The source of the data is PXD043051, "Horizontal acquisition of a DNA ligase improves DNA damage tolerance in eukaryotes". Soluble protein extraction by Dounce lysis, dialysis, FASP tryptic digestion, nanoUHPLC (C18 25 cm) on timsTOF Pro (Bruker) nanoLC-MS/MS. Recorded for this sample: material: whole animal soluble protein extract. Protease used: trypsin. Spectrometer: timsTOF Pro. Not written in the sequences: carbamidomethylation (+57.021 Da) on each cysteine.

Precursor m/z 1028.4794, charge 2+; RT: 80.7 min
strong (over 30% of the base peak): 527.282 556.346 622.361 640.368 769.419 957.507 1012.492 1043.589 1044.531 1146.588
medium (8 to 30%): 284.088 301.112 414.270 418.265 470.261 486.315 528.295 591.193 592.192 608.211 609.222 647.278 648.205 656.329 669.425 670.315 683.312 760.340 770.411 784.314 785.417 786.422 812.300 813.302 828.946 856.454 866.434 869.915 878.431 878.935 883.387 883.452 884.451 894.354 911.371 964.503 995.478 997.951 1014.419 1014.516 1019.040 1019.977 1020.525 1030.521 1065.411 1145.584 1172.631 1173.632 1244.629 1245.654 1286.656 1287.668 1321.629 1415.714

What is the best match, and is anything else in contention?
NGEFCGFVTSTAYGFTLGK (prob. 99%)

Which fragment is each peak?
ion	m/z
b3-NH3	284.09
b3	301.11
y4	418.27
b5-NH3	591.19
b5	608.21
y6	622.36
b6-NH3	648.21
y7	785.42
b7	812.30
y8	856.45
y16-NH3²⁺	869.92
y16²⁺	878.43
y16²⁺ iso1	878.94
b8-NH3	894.35
b8	911.37
y9	957.51
parent-NH3²⁺	1019.98
y10	1044.53
y11	1145.58
y11 iso1	1146.59
y12	1244.63
Likely co-fragmented peptide: GAALDVLENEPYNLAAGPLK, 2+, precursor 1028.04. Ions: y4 414.27, b6 527.28, y6 556.35, b7 640.37, y7 669.43, b9 883.45, b10 1012.49, y10 1043.59, y11 1172.63, y13 1415.71